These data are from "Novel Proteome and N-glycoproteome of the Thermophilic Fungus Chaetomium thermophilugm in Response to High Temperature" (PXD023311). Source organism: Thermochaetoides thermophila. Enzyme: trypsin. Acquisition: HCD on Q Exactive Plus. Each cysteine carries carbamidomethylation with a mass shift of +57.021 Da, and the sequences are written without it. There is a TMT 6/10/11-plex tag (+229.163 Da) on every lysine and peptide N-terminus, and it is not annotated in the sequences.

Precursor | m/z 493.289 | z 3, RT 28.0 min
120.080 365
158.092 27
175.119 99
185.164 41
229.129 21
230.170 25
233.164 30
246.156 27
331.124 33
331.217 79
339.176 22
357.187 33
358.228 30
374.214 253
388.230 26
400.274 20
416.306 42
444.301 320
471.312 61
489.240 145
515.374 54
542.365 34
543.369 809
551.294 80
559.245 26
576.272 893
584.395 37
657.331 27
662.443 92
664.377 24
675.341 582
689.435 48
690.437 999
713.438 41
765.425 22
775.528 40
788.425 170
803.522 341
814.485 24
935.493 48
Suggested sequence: TIVFLVSDQAR 99%
Modifications: only the fixed ones; Elemental formula: C64[13C]4H113N16[15N]O19; Monoisotopic mass: 1476.8503 Da; Intensity explained: 91%; Neutral mass: 1476.845 Da; Order not fixed by the main ion series: none
Identified fragments: 120.080 = immonium F, 158.092 = y1-NH3, 175.119 = y1, 229.129 = y2-NH3, 230.170 = intact tag, 246.156 = y2, 331.124 = int. SDQ, 331.217 = b1, 357.187 = y3-NH3, 374.214 = y3, 416.306 = a2, 444.301 = b2, 489.240 = y4, 515.374 = a3, 543.369 = b3, 559.245 = y5-NH3, 576.272 = y5, 657.331 = y6-H2O, 662.443 = a4, 675.341 = y6, 690.437 = b4, 775.528 = a5, 788.425 = y7, 803.522 = b5, 935.493 = y8